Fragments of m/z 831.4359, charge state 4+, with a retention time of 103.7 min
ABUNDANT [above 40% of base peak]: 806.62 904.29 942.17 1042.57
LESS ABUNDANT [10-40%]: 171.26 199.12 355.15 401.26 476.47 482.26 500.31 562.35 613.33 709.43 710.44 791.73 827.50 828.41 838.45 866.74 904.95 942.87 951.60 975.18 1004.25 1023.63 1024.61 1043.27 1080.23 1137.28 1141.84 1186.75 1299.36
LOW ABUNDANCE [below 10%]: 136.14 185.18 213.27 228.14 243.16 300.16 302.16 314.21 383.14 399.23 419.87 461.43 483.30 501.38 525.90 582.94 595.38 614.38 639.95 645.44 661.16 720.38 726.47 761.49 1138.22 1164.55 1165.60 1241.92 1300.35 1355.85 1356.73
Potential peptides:
- TPDSVIIDSLGQEERYELLNVLEFTSARK	confident, 99%
Modifications: none
Molecular formula: C146H236N38O50
Calculated mass: 3321.7093 Da
Error: +1.6 ppm
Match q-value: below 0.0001
Protein's organism: Mus musculus
Observed mass: 3321.714 Da
Order not fixed by the main ion series: T1-P2, S9-L10, G11-L18, S26-K29
Fragment annotation:
136.14 → imm(Y)
199.12 → b2
314.21 → b3
355.15 → y6^2
383.14 → b4-H2O
401.26 → b4
419.87 → y7^2
461.43 → y4
476.47 → y8^2
482.26 → b5-H2O
483.30 → b5-H2O 13C
500.31 → b5
501.38 → b5 13C
525.90 → y9^2
562.35 → y5
582.94 → y10^2
595.38 → b6-H2O
613.33 → b6
709.43 → y6
710.44 → y6 13C
726.47 → b7
761.49 → y19^3
838.45 → y7
866.74 → y22^3
904.29 → y23^3
942.17 → y24^3
951.60 → y8
975.18 → y25^3
1004.25 → y26^3
1023.63 → b18^2
1042.57 → y27^3
1080.23 → b19^2
1137.28 → b20^2
1141.84 → y19^2
1164.55 → y10
1165.60 → y10 13C
1186.75 → b21^2
1241.92 → y21^2
1299.36 → y22^2

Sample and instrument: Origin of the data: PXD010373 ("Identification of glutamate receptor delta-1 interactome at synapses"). The sample comes from Mus musculus. Conditions of this sample: strain: Swiss; material: brain synaptic membrane fraction; time: postnatal day 15; extract: immunoprecipitation, on-bead tryptic digest. Digestion enzyme: trypsin. The peptide ions were fragmented by HCD; the mass spectrometer was Orbitrap Fusion Lumos. Fragments were measured at unit resolution, so match them within 0.5 m/z.